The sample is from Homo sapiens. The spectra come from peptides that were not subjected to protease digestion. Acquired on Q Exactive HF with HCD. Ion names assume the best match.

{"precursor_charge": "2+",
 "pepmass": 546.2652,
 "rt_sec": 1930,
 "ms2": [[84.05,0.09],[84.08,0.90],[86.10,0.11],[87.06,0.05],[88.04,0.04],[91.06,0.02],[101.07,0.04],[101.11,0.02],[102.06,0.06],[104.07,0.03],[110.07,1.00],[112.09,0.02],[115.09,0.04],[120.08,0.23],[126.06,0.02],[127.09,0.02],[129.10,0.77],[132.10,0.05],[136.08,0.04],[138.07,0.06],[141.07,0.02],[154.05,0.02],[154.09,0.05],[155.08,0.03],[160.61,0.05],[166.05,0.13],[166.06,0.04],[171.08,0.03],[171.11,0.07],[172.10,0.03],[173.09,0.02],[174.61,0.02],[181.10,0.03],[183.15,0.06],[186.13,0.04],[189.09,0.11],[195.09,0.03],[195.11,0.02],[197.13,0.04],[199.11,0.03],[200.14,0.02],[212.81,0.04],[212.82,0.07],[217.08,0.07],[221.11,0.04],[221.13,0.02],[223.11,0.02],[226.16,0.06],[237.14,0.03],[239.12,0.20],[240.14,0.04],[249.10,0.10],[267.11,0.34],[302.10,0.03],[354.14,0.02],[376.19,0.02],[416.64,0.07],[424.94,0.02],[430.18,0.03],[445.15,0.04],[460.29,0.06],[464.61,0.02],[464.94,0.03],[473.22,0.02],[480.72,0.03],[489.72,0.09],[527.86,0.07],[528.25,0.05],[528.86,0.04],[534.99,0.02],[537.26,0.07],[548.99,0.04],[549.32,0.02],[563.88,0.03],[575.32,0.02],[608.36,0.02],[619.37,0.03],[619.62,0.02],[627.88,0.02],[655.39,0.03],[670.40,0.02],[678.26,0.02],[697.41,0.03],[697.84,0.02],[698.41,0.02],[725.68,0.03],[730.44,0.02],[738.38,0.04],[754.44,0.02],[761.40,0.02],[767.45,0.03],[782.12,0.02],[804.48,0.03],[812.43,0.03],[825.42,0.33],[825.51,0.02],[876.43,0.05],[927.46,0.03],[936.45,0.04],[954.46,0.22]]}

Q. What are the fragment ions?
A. 84.05 [imm. E-H2O], 86.10 [imm. L/I], 88.04 [imm. D], 102.06 [imm. E], 110.07 [imm. H], 112.09 [imm. R-NH3], 132.10 [y1], 136.08 [imm. Y], 239.12 [a2], 249.10 [b2-H2O], 267.11 [b2], 354.14 [b3], 460.29 [y4], 480.72 [b8²⁺], 537.26 [prec-H2O²⁺], 575.32 [y5], 738.38 [y6], 825.42 [y7], 936.45 [y8-H2O], 954.46 [y8]

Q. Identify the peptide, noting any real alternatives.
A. HESYDRTAL
Confidence in the match: 99%

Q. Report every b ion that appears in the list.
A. b2, b3 and b8.